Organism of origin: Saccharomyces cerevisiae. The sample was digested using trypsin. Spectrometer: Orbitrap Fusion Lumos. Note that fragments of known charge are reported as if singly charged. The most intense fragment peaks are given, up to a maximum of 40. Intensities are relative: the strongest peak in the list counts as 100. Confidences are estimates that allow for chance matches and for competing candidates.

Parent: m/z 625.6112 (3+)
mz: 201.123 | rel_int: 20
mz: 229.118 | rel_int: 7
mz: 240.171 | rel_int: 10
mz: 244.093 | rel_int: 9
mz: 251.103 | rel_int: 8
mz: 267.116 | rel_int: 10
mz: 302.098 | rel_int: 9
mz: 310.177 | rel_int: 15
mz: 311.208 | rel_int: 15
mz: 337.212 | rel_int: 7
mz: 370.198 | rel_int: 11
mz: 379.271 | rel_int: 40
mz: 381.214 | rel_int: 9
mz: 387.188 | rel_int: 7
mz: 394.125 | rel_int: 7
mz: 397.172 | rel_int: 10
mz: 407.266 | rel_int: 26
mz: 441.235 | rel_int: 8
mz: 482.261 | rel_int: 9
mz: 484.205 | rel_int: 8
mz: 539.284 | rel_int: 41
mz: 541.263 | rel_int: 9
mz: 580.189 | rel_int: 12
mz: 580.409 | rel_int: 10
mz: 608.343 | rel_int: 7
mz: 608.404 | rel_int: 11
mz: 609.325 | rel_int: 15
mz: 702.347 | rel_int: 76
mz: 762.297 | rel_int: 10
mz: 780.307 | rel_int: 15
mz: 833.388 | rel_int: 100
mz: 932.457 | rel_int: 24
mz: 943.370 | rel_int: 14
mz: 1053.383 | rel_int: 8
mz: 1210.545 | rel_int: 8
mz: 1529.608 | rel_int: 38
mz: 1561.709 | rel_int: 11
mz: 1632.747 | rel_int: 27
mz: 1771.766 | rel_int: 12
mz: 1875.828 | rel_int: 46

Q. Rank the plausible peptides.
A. SLADDYDYVMYGTAYK (0.99)

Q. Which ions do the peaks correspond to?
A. 201.123 = b2 | 302.098 = int ADD | 310.177 = y2 | 381.214 = y3 | 387.188 = b4 | 394.125 = int DDY | 482.261 = y4 | 484.205 = b5-18 | 539.284 = y5 | 702.347 = y6 | 762.297 = b7-18 | 780.307 = b7 | 833.388 = y7 | 932.457 = y8 | 943.370 = b8 | 1210.545 = y10

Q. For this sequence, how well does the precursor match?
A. Compared with the calculated m/z (625.6100), the error amounts to +2.0 ppm.